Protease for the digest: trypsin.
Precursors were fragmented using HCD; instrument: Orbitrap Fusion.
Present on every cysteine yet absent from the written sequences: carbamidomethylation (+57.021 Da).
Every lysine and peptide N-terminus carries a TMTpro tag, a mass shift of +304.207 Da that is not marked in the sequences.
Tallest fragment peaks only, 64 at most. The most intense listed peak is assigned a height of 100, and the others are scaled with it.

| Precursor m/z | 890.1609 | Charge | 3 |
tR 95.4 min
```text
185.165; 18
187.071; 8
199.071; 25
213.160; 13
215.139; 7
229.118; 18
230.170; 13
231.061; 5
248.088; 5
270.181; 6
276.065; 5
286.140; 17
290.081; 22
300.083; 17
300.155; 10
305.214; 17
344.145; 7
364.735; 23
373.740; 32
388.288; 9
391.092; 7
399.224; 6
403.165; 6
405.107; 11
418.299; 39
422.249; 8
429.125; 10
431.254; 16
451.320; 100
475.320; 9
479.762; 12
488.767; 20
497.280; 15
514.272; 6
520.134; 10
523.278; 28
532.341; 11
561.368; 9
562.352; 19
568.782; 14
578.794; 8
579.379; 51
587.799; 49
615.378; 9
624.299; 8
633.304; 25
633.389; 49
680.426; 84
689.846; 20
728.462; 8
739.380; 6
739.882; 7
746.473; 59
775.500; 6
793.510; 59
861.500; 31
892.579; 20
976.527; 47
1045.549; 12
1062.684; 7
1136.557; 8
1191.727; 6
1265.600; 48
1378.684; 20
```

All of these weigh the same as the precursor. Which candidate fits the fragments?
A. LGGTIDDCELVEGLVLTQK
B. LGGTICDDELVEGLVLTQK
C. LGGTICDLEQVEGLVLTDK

The peptide is LGGTIDDCELVEGLVLTQK (A). Per candidate, the matched b and y ions number 17 for A, 15 for B and 6 for C.

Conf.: 0.99
Fragment assignments: 451.320 [y1], 579.379 [y2], 680.426 [y3], 793.510 [y4], 892.579 [y5], 1062.684 [y7], 1191.727 [y8], 418.299 [b1], 475.320 [b2], 532.341 [b3], 633.389 [b4], 746.473 [b5], 861.500 [b6], 976.527 [b7], 1136.557 [b8], 1265.600 [b9], 1378.684 [b10], 561.368 [y2-H2O], 562.352 [y2-NH3], 775.500 [y4-H2O], 615.378 [b4-H2O], 728.462 [b5-H2O], 185.165 [internal-LV-CO], 187.071 [internal-EG], 213.160 [internal-LV], 215.139 [internal-TI], 229.118 [internal-ID], 231.061 [internal-DD], 270.181 [internal-GLV], 276.065 [internal-DC], 286.140 [internal-VEG], 290.081 [internal-CE], 300.155 [internal-EGL], 344.145 [internal-IDD], 391.092 [internal-DDC], 399.224 [internal-LVEG], 403.165 [internal-CEL], 405.107 [internal-DCE], 520.134 [internal-DDCE], 305.214 [cleaved tag]